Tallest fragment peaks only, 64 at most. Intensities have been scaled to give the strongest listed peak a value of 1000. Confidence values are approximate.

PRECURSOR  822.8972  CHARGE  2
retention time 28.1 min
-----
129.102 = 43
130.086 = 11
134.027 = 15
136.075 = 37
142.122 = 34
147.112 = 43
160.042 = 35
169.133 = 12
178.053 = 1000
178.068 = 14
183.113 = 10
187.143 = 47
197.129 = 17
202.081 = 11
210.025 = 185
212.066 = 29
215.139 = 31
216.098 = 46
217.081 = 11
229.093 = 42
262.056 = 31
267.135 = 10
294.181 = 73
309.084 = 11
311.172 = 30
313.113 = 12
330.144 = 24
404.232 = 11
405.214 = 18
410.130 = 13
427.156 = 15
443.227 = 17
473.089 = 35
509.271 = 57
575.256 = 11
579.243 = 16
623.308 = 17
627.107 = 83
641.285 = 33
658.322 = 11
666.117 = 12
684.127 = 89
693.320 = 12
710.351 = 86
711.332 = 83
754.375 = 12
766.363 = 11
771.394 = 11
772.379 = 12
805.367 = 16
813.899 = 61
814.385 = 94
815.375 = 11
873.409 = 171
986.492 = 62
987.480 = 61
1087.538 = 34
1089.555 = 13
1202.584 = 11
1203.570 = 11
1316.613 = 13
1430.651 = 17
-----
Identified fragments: 147.11 y1 +K; 294.18 y2 +F; 509.27 y4 +SQ; 623.31 y5 +N; 710.35 y6 +S; 873.41 y7 +Y; 986.49 y8 +I; 1087.54 y9 +T; 1316.61 y11 +NN(+0.98); 1430.65 y12 +N; 766.36 y13++ +T; 215.14 b2 +IT; 443.23 b4 +NN; 772.38 b7 +N(+0.98)TI; 129.10 y1-H2O; 130.09 y1-NH3; 404.23 y3-H2O; 405.21 y3-NH3; 693.32 y6-NH3; 197.13 b2-H2O; 311.17 b3-H2O; 641.29 b6-H2O; 754.38 b7-H2O; 187.14 a2; 813.90 precursor-H2O++; 814.39 precursor-NH3++; 136.08 immonium Y
Leading candidate: ITNNN(+0.98)TIYSNSQFK (good)
Elemental formula: C71H109N19O26
Error: +0.4 ppm
From protein: Nuclear pore complex protein DDB_G0274915 (DDB_G0274915, Q555D2)
Organism: Dictyostelium discoideum
Precursor neutral mass: 1643.780 Da
Order not fixed by the main ion series: S11-Q12

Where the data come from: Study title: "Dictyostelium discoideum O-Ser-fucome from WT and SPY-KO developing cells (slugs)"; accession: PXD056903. Origin (species): Dictyostelium discoideum. O-fucosylated proteins of Dictyostelium discoideum slugs were captured by immunoprecipitation with anti-O-Ser-fucose antibodies. Wild-type AX3 was compared with a spy knockout lacking the O-fucosyltransferase, using three biological replicates with three technical replicates each. The sample: strain: AX3; genotype: wild type; treatment: immunoprecipitation with anti-O-Ser-fucose antibody; extract: anti-FOS immunoprecipitate. The peptides result from digestion with trypsin. Fragmentation was carried out by HCD, with Q Exactive Plus as the instrument.